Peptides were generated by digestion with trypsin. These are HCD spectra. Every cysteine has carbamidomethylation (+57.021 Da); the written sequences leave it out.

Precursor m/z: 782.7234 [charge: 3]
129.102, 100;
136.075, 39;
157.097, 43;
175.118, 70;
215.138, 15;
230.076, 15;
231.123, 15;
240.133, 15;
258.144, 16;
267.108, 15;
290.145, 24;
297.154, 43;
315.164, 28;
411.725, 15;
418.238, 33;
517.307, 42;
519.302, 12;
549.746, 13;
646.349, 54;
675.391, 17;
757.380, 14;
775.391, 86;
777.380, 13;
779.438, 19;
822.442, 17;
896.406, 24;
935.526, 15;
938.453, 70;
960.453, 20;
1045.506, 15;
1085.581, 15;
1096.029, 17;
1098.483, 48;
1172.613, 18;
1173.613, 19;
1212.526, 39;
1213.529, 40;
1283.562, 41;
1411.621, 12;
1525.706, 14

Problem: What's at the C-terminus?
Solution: Arginine (R).

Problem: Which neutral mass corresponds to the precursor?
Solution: The neutral mass is 2345.148 Da, from (m/z − 1.00728) × 3.

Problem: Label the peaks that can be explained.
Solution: y1+ +R 175.12; y2+ +D 290.15; y3+ +K 418.24; y4+ +V 517.31; y5+ +E 646.35; y6+ +E 775.39; y7+ +Y 938.45; y8+ +C 1098.48; y8++ 549.75; y9+ +N 1212.53; y10+ +A 1283.56; y11+ +Q 1411.62; b1+ +[+43.0058]-L 157.10; b2+ +T 258.14; b3+ +G 315.16; b7+ 822.44; b7++ 411.73; b8+ +L 935.53; y6-H2O+ 757.38; b2-H2O+ 240.13; b3-H2O+ 297.15; b6-H2O+ 675.39; b13-H2O++ 777.38; a1+ 129.10; internal-HE 267.11; Y immonium 136.08; y9+ 13C 1213.53

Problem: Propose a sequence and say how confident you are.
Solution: [+43.0058]-LTGIKHELQANCYEEVKDR
Reliability: 99%

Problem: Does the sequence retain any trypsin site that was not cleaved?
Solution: It contains 2, located after K5 and K17.

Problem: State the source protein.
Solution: Cofilin-1 (CFL1, P23528), residues 128 to 146.

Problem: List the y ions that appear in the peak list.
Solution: y1, y2, y3, y4, y5, y6, y7, y8, y9, y10 and y11.

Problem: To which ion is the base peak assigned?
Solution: What appears at m/z 129.102 is a1+, namely the first residue (L), charge 1+, minus CO.